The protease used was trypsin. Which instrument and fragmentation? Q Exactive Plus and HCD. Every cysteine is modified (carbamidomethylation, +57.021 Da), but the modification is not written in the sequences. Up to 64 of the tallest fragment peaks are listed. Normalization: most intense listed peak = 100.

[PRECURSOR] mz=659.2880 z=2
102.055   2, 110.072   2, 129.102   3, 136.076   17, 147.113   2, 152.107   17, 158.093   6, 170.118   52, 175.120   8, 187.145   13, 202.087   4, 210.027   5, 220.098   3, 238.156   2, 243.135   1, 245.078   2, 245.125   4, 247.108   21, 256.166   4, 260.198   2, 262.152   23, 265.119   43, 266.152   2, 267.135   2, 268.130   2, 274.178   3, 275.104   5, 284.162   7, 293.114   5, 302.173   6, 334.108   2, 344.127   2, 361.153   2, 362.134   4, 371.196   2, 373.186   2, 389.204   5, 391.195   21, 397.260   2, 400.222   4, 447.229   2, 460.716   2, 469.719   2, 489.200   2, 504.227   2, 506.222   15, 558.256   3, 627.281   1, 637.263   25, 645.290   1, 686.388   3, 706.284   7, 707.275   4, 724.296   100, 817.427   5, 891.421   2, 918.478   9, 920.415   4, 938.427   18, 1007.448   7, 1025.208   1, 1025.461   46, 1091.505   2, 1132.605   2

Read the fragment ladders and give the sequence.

The precursor is at m/z 659.2880, its charge is 2+, and its neutral mass is 1316.561 Da.

From the C-terminus, the y series, with water plus one proton (19.018) as its origin:
y1 175.120: +156.102 = R
y2 262.152: +87.032 = S
y3 391.195: +129.043 = E
y4 506.222: +115.027 = D
y5 637.263: +131.041 = M
y6 724.296: +87.033 = S
y? 938.427: +214.131 = a gap, perhaps L/I + T
y? 1025.461: +87.034 = S
MH+ minus the last y ion: 292.11 = a gap, perhaps E + Y

Partial sequence: [gap 292.11]S[gap 214.131]SMDESR.

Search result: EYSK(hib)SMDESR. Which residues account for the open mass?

292.11 Da is EY, whose residues add up to 292.106.
214.131 Da is K(hib), whose residues add up to 214.132.
The whole peptide comes to 1316.555 Da, against 1316.561 measured.

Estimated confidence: fairly confident, 90%
Assignments:
| m/z | ion |
|---|---|
| 175.120 | y1 |
| 262.152 | y2 |
| 391.195 | y3 |
| 506.222 | y4 |
| 637.263 | y5 |
| 724.296 | y6 |
| 938.427 | y7 |
| 469.719 | y7(2+) |
| 1025.461 | y8 |
| 293.114 | b2 |
| 158.093 | y1-NH3 |
| 245.125 | y2-NH3 |
| 373.186 | y3-H2O |
| 489.200 | y4-NH3 |
| 706.284 | y6-H2O |
| 707.275 | y6-NH3 |
| 920.415 | y7-H2O |
| 460.716 | y7-H2O(2+) |
| 1007.448 | y8-H2O |
| 504.227 | y8-H2O(2+) |
| 275.104 | b2-H2O |
| 362.134 | b3-H2O |
| 102.055 | a1 |
| 265.119 | a2 |
| 245.078 | int(DE) |
| 274.178 | int(SK(hib)-CO) |
| 284.162 | int(SK(hib)-H2O) |
| 302.173 | int(SK(hib)) |
| 334.108 | int(SMD) |
| 371.196 | int(SK(hib)S-H2O) |
| 389.204 | int(SK(hib)S) |
| 136.076 | imm Y |